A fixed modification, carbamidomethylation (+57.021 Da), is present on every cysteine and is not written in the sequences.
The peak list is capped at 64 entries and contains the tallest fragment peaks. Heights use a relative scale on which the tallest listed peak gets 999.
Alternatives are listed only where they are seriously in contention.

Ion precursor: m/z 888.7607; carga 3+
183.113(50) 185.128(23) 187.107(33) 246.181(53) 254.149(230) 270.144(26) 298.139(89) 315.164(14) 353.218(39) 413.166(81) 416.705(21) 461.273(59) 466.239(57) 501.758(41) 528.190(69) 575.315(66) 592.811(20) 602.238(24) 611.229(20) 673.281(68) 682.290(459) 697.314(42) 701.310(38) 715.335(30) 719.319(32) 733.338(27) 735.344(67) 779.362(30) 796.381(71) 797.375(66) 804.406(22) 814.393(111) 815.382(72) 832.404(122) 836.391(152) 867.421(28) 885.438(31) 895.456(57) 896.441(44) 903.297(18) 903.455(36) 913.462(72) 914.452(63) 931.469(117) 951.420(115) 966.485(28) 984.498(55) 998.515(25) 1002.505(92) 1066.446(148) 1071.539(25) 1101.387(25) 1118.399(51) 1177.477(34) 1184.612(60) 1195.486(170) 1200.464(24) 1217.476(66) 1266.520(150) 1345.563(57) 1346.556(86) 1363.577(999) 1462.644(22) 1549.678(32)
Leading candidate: VSTTENSLVALSVPAEDDTCNSQVK
How sure: 99%
Other candidates: none
Molecular formula: C109H182N30O45S
Calculated monoisotopic mass: 2663.2596 Da
Precursor mass error: +0.2 ppm
Share of listed intensity explained: 76%
Backbone bonds with an ion: 17 of 24
Source protein: LIM domain and actin-binding protein 1 (Lima1, Q9ERG0)
Location: 323-347
Species: Mus musculus
Stretches of unproven order: V1-S2, T3-S7, S22-Q23, V24-K25
Identified fragments:
m/z 185.13: internal AL
m/z 187.11: b2
m/z 246.18: y2
m/z 270.14: b3-H2O
m/z 298.14: internal PAE
m/z 315.16: internal NSL
m/z 413.17: internal PAED
m/z 461.27: y4
m/z 528.19: internal PAEDD
m/z 575.32: y5
m/z 673.28: y12-H2O 2+
m/z 682.29: y12 2+
m/z 701.31: b7-H2O
m/z 719.32: b7
m/z 735.34: y6
m/z 804.41: a8
m/z 814.39: b8-H2O
m/z 815.38: b8-NH3
m/z 832.40: b8
m/z 836.39: y7
m/z 913.46: b9-H2O
m/z 914.45: b9-NH3
m/z 931.47: b9
m/z 951.42: y8
m/z 984.50: b10-H2O
m/z 1002.51: b10
m/z 1066.45: y9
m/z 1177.48: y10-H2O
m/z 1184.61: b12-H2O
m/z 1195.49: y10
m/z 1266.52: y11
m/z 1345.56: y12-H2O
m/z 1346.56: y12-NH3
m/z 1363.58: y12
m/z 1462.64: y13
m/z 1549.68: y14

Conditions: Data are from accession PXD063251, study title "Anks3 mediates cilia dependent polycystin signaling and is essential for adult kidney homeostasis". This sample is of Mus musculus origin. The study asks how Anks3 mediates cilia-dependent polycystin signaling in the kidney. Anks3 was immunoprecipitated from primary kidney cell cultures of an inducible Pkd1 conditional mouse line, with (Pkd1 knockout) or without (wild type) in vitro doxycycline induction, three mice each. The Anks3 interactors and phosphorylation changes were compared by label-free proteomics. Sample conditions: strain: Pkd1 flox/flox; Pax8rtTA; TetOCre; material: primary kidney cell culture; extract: anti-Anks3 immunoprecipitate, 75 kDa gel band. For digestion, trypsin was used. Note that the instrument was Q Exactive Plus.